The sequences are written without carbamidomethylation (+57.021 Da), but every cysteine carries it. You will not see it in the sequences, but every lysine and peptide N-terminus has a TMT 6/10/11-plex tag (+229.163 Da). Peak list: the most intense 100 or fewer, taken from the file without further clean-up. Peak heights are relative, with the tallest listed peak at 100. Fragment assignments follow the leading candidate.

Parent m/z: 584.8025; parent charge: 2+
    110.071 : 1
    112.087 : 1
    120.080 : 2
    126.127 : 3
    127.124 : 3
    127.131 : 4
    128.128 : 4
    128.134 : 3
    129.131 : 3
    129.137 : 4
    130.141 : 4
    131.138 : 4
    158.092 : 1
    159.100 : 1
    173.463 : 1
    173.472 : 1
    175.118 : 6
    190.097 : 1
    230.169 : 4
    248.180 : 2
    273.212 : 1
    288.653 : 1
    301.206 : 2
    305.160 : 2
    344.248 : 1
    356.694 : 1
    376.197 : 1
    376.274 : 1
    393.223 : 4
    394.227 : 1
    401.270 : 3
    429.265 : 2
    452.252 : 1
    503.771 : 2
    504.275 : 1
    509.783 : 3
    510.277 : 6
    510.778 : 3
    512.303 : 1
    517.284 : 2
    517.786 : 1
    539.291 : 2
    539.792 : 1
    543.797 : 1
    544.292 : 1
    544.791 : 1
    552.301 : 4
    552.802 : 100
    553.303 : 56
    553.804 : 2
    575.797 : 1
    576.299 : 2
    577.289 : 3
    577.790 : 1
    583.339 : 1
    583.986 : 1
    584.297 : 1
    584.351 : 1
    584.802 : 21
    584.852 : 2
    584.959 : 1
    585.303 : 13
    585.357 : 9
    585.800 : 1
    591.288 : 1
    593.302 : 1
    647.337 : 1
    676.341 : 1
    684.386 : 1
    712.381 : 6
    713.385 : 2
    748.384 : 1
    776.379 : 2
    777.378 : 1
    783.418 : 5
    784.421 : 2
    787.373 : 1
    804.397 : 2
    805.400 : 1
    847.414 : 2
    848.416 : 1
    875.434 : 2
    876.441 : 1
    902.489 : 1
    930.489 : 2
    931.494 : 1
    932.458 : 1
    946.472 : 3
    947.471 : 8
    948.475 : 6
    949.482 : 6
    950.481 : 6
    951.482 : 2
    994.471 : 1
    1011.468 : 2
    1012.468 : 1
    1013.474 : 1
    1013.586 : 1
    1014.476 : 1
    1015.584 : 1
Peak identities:
Imm-R-NH3	112.09
Imm-F	120.08
tag reporter	126.13
tag reporter	127.12
tag reporter	127.13
tag reporter	128.13
tag reporter	128.13
tag reporter	129.13
tag reporter	129.14
tag reporter	130.14
tag reporter	131.14
y1-NH3	158.09
y1	175.12
intact tag	230.17
a1	273.21
b1	301.21
y2-NH3	305.16
y3-NH3	376.20
y3	393.22
y3 iso1	394.23
a2	401.27
b2	429.27
b3-CH4SO	512.30
precursor-CH4SO++	552.80
precursor-CH4SO++ iso1	553.30
precursor-CH4SO++ iso2	553.80
precursor-H2O++	575.80
b3	576.30
b4-CH4SO	583.34
precursor++	584.80
precursor++ iso1	585.30
precursor++ iso2	585.80
y5	593.30
b4	647.34
y6-CH4SO	676.34
b5-CH4SO	712.38
b5-CH4SO iso1	713.39
a5	748.38
b5	776.38
b5 iso1	777.38
b6-CH4SO	783.42
b6-CH4SO iso1	784.42
y7-CH4SO	804.40
y7-CH4SO iso1	805.40
b6	847.41
b6 iso1	848.42
b7-CH4SO	930.49
b7-CH4SO iso1	931.49
Best hit: AQM[Oxidation]AEAFR 99%
PTMs: oxidation on M3; Theoretical neutral mass: 1167.5909 Da; Error: -0.4 ppm; Bond coverage: 7 of 7; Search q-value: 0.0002; Source protein: Mitochondrial respiratory chain complexes assembly protein rca1-like protein (CTHT_0029080, G0S820); Position in protein: 101-108; Organism: Chaetomium thermophilum; Observed mass: 1167.590 Da

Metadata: Species: Thermochaetoides thermophila. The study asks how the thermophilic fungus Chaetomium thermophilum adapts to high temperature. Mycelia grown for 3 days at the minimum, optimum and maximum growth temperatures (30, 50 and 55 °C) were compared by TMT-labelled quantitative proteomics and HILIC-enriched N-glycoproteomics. Recorded for this sample: strain: CGMCC 3.17990; material: mycelium; medium: CCM medium; time: 3 days growth; temperature: 30, 50 and 55 °C mixed in one TMT set; fraction: 14. Digestion of the proteins employed trypsin. MS2 spectra: HCD, acquired on Q Exactive Plus.